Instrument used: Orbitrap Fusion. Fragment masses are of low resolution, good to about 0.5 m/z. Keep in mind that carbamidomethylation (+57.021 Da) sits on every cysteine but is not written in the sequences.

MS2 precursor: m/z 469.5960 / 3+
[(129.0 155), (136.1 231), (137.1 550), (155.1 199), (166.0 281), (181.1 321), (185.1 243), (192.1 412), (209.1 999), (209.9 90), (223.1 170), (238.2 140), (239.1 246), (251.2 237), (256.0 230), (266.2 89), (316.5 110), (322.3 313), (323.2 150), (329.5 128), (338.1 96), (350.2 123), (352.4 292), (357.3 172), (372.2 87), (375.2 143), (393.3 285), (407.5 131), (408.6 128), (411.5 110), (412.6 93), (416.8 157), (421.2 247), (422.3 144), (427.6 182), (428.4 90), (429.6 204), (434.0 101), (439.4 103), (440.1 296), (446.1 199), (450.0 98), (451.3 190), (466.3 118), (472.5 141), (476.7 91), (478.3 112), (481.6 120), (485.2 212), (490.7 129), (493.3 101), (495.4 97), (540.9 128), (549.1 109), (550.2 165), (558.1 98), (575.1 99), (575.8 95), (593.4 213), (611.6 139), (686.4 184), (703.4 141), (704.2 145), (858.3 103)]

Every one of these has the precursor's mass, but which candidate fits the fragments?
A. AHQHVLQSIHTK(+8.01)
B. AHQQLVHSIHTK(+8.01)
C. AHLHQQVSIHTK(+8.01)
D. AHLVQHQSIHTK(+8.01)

Answer: D (AHLVQHQSIHTK(+8.01)). A count of matched b and y ions gives 9 for A, 8 for B, 9 for C and 15 for D.

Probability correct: 99%
Ion assignments: 209.1 b2; 137.1 y1-H2O; 181.1 a2; 322.3 b3; 393.3 y3; 593.4 y5; 451.3 b8²⁺; 686.4 b6; 238.2 y2-H2O